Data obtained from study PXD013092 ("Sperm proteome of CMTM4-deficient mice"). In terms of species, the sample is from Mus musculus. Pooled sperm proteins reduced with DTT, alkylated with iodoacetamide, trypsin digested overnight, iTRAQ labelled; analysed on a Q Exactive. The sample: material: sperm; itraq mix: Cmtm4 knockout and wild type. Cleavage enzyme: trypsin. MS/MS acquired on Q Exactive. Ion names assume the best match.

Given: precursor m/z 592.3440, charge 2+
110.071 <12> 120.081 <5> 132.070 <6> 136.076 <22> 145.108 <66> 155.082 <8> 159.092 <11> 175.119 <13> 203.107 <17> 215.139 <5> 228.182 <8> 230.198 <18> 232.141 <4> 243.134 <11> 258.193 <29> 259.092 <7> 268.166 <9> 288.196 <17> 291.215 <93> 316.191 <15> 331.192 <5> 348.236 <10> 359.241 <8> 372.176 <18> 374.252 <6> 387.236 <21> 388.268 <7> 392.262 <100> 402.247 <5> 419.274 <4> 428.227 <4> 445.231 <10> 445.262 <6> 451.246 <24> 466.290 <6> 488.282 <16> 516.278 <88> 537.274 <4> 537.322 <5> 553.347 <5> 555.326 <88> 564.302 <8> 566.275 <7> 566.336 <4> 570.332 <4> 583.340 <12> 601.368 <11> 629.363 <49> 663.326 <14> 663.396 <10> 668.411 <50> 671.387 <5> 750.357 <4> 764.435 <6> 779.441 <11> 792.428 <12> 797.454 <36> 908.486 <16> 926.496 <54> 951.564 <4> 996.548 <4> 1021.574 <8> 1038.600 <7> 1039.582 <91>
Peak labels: y1 +K(+144.10) (291.215); y2 +T (392.262); y3 +Y (555.326); y4 +L (668.411); y5 +E (797.454); y6 +E (926.496); b1 +(+144.10)-L (258.193); b2 +E (387.236); b3 +E (516.278); b4 +L (629.363); b5 +Y (792.428); y2-H2O (374.252); y5-H2O (779.441); y6-H2O (908.486); a1 (230.198); a2 (359.241); a3 (488.282); a4 (601.368); a5 (764.435); precursor-H2O 2+ (583.340); int(EL-CO) (215.139); int(EL) (243.134); int(EE) (259.092); int(EEL) (372.176); Y immonium (136.076); whole tag (145.108)
Call: (+144.10)-LEELYTK(+144.10) (prob. 99%)
PTMs: an iTRAQ 4-plex tag on the N-terminus and an iTRAQ 4-plex tag on K7
Formula: C49[13C]6H90N10[15N]2O16
Calculated mass: 1182.6740 Da
Error: -0.4 ppm
Matched intensity: 68%
Backbone bonds with an ion: 6 of 6
Protein: 26S proteasome non-ATPase regulatory subunit 13 (Psmd13, Q9WVJ2)
Protein positions: 25-31
Order not fixed by the main ion series: none